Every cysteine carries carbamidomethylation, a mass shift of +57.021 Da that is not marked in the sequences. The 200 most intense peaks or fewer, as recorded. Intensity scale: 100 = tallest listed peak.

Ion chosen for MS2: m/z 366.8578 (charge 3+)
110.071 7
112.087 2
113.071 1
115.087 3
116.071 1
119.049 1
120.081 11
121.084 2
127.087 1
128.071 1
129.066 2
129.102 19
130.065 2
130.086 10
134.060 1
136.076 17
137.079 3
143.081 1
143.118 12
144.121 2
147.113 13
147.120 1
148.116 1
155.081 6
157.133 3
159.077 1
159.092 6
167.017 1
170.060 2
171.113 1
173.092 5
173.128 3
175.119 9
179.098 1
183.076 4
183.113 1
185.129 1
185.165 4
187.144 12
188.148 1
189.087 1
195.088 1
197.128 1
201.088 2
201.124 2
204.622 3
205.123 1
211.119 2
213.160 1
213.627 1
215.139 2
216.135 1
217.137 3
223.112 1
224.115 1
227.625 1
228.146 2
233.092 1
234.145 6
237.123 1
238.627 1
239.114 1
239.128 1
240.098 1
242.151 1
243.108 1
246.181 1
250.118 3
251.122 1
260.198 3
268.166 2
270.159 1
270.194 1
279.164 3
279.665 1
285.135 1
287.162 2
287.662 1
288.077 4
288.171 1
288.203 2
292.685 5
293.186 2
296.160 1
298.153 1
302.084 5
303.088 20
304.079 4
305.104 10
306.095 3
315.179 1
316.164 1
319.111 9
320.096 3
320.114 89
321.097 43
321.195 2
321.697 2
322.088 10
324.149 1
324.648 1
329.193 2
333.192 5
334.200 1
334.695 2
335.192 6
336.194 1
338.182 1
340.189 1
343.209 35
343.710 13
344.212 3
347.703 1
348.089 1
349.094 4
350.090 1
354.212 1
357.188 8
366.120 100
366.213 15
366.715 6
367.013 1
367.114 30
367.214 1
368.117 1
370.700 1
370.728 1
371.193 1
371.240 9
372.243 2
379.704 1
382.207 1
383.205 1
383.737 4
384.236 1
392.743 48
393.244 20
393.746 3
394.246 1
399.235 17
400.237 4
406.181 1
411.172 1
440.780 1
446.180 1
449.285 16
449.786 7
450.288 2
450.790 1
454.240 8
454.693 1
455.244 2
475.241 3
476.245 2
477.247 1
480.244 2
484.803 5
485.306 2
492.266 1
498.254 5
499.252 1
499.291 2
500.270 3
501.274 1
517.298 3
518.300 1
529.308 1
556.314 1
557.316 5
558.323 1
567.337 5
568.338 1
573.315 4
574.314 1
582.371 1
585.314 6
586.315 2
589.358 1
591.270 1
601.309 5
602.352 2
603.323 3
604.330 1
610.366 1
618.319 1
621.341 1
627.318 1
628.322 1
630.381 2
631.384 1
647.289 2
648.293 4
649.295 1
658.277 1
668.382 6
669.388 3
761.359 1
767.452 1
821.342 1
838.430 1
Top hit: AREPFYTSK
Certainty: good
Mods: none; Backbone bonds with an ion: 7 of 8; Precursor neutral mass: 1097.552 Da; Order taken from the database: A1-R2
Labelled peaks: 129.10 (y1-H2O), 136.08 (imm(Y)), 147.11 (y1), 120.08 (imm(F)), 130.09 (y1-NH3), 357.19 (b3), 454.24 (b4), 234.15 (y2), 335.19 (y3), 601.31 (b5), 498.25 (y4), 573.32 (a5), 137.08 (imm(Y) M+1), 228.15 (b2), 329.19 (a3), 112.09 (imm(R-NH3)), 480.24 (y4-H2O), 455.24 (b4 M+1), 211.12 (b2-NH3), 121.08 (imm(F) M+1), 227.63 (b4(2+)), 148.12 (y1 M+1), 216.14 (y2-H2O), 627.32 (y5-H2O), 336.19 (y3 M+1), 574.31 (a5 M+1), 179.10 (b3(2+)), 628.32 (y5-H2O M+1)

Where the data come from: Proteins were proteolysed with trypsin. Recorded with HCD fragmentation (instrument: Orbitrap Exploris 480).